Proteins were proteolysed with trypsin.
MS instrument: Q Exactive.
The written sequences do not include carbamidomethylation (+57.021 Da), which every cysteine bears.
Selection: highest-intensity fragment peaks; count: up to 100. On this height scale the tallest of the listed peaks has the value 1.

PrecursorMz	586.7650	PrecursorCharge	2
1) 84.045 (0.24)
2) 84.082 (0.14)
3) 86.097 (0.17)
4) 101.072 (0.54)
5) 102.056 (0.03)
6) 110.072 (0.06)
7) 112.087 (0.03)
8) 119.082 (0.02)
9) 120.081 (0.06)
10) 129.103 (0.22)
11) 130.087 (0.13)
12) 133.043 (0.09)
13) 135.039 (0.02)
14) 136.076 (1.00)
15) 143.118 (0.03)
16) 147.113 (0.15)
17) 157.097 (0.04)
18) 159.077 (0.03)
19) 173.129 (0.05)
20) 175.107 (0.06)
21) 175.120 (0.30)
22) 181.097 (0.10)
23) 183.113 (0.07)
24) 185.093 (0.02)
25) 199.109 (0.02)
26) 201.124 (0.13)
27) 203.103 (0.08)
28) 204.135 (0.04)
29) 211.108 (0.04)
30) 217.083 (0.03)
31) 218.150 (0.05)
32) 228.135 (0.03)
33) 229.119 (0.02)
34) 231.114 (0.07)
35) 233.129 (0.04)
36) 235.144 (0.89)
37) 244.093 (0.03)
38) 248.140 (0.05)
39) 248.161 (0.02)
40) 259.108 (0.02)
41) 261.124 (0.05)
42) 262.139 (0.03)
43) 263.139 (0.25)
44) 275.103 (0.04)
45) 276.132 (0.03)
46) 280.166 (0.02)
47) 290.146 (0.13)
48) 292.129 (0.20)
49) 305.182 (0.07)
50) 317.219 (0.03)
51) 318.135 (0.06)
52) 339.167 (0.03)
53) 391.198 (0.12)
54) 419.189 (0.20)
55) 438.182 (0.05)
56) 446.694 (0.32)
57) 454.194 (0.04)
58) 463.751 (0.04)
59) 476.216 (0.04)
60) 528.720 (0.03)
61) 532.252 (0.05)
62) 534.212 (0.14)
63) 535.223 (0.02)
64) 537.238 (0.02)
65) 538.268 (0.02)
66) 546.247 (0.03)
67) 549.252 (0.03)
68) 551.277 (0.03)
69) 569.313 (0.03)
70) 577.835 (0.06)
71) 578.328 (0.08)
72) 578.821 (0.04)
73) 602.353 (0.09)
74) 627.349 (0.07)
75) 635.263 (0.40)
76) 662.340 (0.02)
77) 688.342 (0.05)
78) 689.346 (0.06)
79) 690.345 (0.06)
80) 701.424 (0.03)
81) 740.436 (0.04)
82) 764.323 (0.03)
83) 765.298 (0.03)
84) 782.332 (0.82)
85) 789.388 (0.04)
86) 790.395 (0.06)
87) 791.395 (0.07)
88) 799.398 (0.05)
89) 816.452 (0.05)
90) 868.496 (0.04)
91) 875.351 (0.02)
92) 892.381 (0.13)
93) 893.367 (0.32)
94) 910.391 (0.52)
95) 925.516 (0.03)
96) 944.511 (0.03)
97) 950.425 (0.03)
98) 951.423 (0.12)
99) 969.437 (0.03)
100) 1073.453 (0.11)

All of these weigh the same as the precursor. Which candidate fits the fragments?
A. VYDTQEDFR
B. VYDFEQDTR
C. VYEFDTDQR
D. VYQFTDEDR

VYQFTDEDR, labeled D.

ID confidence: very strong, 99%
Fragment ions:
84.045 → Imm-E-H2O
101.072 → Imm-Q
102.056 → Imm-E
112.087 → Imm-R-NH3
120.081 → Imm-F
136.076 → Imm-Y
175.120 → y1
217.083 → internal TD
235.144 → a2
248.140 → internal QF-CO
263.139 → b2
276.132 → internal QF
290.146 → y2
292.129 → internal YQ
318.135 → y5++
391.198 → b3
419.189 → y3
446.694 → y7-H2O++
528.720 → y8-NH3++
534.212 → y4
535.223 → y4 13C
538.268 → b4
635.263 → y5
764.323 → y6-H2O
782.332 → y6
892.381 → y7-H2O
893.367 → y7-NH3
910.391 → y7
1073.453 → y8
Likely also present: EVQDVGEVVAK, 2+, precursor 586.81. Ions: y1 147.113, y2 218.150, b2 229.119, y3 317.219, y6 602.353, y7 701.424, y8 816.452, y9 944.511